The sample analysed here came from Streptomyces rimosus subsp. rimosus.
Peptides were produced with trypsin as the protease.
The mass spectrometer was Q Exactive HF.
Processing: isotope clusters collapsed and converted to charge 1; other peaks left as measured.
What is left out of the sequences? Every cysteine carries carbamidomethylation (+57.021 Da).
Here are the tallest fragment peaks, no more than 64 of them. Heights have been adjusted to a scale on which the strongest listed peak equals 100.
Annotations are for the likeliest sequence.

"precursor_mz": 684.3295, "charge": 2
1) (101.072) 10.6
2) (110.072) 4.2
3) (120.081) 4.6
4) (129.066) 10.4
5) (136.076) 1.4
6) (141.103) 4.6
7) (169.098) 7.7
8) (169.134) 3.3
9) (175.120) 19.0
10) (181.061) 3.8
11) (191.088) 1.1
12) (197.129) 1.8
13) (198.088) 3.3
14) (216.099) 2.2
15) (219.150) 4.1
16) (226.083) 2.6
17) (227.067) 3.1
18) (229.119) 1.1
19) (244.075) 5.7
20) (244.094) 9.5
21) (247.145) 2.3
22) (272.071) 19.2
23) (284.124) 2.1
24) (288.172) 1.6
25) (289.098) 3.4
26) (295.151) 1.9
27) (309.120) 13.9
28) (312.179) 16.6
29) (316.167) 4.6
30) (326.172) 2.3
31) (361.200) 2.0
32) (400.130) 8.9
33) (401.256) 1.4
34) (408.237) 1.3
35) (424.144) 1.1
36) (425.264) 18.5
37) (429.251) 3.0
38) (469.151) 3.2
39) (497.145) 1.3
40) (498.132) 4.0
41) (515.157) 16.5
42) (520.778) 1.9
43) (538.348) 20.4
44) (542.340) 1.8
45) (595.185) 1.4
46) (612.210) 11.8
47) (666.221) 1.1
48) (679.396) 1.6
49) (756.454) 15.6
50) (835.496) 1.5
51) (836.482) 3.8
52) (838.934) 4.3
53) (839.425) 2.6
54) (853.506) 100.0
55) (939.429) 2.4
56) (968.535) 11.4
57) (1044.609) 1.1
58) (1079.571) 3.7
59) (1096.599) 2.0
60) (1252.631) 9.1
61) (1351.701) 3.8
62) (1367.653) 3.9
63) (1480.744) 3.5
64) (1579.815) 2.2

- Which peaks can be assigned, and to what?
  175.120 y1+ +R | 312.179 y2+ +H | 425.264 y3+ +L | 538.348 y4+ +L | 756.454 y6+ +AF | 853.506 y7+ +P | 968.535 y8+ +D | 1096.599 y9+ +Q | 272.071 b2+ +[Gln->pyro-Glu]-QC | 400.130 b3+ +Q | 515.157 b4+ +D | 612.210 b5+ +P | 295.151 y2-NH3+ | 408.237 y3-NH3+ | 836.482 y7-NH3+ | 1079.571 y9-NH3+ | 497.145 b4-H2O+ | 498.132 b4-NH3+ | 595.185 b5-NH3+ | 666.221 b6-NH3+ | 244.075 a2+ | 1367.653 parent+ | 141.103 internal-PA-CO | 169.098 internal-PA | 216.099 internal-QD-CO | 244.094 internal-QD | 284.124 internal-DPA | 289.098 internal-CQ | 316.167 internal-PAF | 429.251 internal-PAFL | 679.396 internal-PAFLLH | 101.072 Imm-Q | 110.072 Imm-H | 120.081 Imm-F

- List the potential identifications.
  [Gln->pyro-Glu]-QCQDPAFLLHR, confident

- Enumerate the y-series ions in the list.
  y1, y2, y3, y4, y6, y7, y8 and y9.

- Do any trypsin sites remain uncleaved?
  None.

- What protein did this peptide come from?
  NAD-dependent malic enzyme (SRIMR7_13035, A0ABY3YYS3), residues 36 to 46.